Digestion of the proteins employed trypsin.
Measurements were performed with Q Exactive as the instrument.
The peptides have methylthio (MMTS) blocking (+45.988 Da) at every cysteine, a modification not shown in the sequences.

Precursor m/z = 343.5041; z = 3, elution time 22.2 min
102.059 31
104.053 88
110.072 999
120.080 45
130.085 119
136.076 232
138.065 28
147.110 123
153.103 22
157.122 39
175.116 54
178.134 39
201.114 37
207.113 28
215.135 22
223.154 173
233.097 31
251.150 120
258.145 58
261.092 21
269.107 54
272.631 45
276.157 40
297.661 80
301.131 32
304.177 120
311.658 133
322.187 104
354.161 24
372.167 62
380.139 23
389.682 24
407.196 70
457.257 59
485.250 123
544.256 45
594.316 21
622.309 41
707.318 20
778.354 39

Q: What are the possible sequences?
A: HIAYHMEK (prob. 0.99)

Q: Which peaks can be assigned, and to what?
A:
276.16 y2
407.20 y3
544.26 y4
272.63 y4++
707.32 y5
354.16 y5++
778.35 y6
389.68 y6++
251.15 b2
322.19 b3
485.25 b4
622.31 b5
311.66 b5++
130.09 y1-NH3
258.15 y2-H2O
304.18 b3-H2O
223.15 a2
457.26 a4
594.32 a5
233.10 int ME-CO
261.09 int ME
269.11 int HM
301.13 int YH
372.17 int AYH
104.05 immonium M
110.07 immonium H
136.08 immonium Y

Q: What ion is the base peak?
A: m/z 110.072: immonium H, the immonium ion of histidine.

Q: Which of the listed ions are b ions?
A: b2, b3, b4 and b5.

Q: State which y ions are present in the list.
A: y2, y3, y4, y5 and y6.